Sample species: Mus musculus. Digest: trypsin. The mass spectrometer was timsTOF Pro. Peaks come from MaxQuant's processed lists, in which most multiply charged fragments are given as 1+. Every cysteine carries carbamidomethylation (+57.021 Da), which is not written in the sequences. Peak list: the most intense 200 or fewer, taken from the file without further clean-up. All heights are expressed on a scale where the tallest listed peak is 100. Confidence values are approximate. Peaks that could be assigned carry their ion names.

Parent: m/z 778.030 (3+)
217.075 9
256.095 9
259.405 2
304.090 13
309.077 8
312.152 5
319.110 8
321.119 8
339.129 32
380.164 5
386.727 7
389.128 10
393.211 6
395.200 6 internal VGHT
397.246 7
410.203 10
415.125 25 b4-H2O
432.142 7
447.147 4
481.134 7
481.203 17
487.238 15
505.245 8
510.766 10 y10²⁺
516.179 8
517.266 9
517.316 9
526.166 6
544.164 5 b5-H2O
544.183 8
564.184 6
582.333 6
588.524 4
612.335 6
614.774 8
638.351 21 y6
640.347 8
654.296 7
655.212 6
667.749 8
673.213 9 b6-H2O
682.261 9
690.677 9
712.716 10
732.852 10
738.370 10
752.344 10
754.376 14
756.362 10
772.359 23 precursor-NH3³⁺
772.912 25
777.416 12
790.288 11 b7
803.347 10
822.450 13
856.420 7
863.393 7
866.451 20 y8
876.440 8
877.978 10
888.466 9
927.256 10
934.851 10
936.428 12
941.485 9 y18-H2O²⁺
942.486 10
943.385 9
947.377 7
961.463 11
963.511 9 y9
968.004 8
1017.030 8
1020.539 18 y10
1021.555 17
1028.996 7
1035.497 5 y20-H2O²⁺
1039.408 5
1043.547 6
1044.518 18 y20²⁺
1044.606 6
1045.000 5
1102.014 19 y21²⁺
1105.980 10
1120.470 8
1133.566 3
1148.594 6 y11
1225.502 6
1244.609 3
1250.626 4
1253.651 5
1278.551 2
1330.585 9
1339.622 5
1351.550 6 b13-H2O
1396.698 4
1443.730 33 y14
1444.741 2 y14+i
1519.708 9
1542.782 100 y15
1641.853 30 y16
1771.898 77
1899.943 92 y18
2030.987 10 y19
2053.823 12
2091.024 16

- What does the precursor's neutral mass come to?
  The value is 2331.068 Da, the product of (m/z − 1.00728) and 3.

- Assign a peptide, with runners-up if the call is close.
  1. EDGMEEVVGHTQGPLDGSLYAK	99%